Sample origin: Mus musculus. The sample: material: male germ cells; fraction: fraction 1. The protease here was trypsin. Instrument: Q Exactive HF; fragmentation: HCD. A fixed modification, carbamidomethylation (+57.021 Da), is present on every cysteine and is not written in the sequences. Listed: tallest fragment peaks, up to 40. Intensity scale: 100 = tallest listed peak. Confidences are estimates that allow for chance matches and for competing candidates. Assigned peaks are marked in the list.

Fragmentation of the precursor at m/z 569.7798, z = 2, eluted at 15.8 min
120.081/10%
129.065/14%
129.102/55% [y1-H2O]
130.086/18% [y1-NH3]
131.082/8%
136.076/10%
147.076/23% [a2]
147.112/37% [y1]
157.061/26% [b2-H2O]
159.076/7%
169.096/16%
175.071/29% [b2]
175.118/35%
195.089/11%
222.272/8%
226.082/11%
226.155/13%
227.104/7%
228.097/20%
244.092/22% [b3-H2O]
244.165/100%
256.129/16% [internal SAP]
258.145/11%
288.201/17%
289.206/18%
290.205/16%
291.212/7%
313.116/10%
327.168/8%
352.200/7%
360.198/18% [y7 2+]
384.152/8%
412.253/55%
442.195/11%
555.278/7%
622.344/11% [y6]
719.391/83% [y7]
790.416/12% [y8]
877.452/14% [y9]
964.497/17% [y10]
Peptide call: SSSSAPSTSSIK (confidence 99%)
Modified residues: none | Molecular formula: C45H79N13O21 | Calculated mass: 1137.5513 Da | Explained intensity: 46% | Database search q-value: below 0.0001 | Order not fixed by the main ion series: S7-I11